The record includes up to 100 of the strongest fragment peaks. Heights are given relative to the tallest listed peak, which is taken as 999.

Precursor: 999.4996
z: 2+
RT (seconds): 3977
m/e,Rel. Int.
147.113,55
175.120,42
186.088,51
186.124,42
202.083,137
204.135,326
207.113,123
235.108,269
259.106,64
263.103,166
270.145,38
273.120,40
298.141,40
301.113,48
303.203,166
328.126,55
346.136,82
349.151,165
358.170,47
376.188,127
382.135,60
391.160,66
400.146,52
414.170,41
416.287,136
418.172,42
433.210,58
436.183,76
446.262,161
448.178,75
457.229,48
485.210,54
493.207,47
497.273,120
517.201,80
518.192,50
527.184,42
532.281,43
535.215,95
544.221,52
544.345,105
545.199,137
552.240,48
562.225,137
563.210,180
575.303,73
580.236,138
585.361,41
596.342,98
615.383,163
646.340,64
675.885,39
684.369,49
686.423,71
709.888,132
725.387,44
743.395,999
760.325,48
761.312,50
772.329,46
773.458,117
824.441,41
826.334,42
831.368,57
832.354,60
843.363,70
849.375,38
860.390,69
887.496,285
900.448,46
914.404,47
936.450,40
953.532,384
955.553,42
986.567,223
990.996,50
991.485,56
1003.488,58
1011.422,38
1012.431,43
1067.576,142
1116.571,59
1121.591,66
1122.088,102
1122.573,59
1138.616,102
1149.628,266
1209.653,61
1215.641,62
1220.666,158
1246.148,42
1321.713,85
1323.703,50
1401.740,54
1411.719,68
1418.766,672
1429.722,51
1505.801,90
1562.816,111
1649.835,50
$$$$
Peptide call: YANSGSPTAYVNSAAQLVGK
Posterior probability: 0.99
Modified residues: none | Formula: C87H136N24O30 | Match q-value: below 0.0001 | Taxon: Ectocarpus siliculosus | Neutral mass: 1996.985 Da | Order not fixed by the main ion series: Y1-A2
Fragment annotation: 1418.77 = y14, 204.14 = y2, 887.50 = y9, 235.11 = b2, 1149.63 = y11, 986.57 = y10, 563.21 = b6-NH3, 303.20 = y3, 349.15 = b3, 615.38 = y6, 1220.67 = y12, 580.24 = b6, 202.08 = int(NS), 562.23 = b6-H2O, 416.29 = y4, 709.89 = y14++, 207.11 = a2, 773.46 = y8, 1562.82 = y16, 544.35 = y5, 1505.80 = y15, 1321.71 = y13, 346.14 = int(NSGS), 436.18 = b4, 686.42 = y7, 259.11 = int(NSG), 832.35 = b9-NH3, 433.21 = int(PTAY), 831.37 = b9-H2O, 147.11 = y1, 1401.74 = y14-NH3, 186.09 = int(AN), 761.31 = b8-NH3, 991.00 = prec-NH3++, 552.24 = a6, 760.33 = b8-H2O, 493.21 = b5, 358.17 = int(SAAQ), 532.28 = int(PTAYV), 1012.43 = b10, 418.17 = b4-H2O, 186.12 = y2-H2O, 273.12 = int(ANS), 270.15 = int(PTA), 849.38 = b9

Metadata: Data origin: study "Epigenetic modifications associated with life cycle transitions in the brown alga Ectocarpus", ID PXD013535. organism=Ectocarpus siliculosus. The digestion used trypsin. Instrument: Q Exactive HF-X (fragmentation by HCD).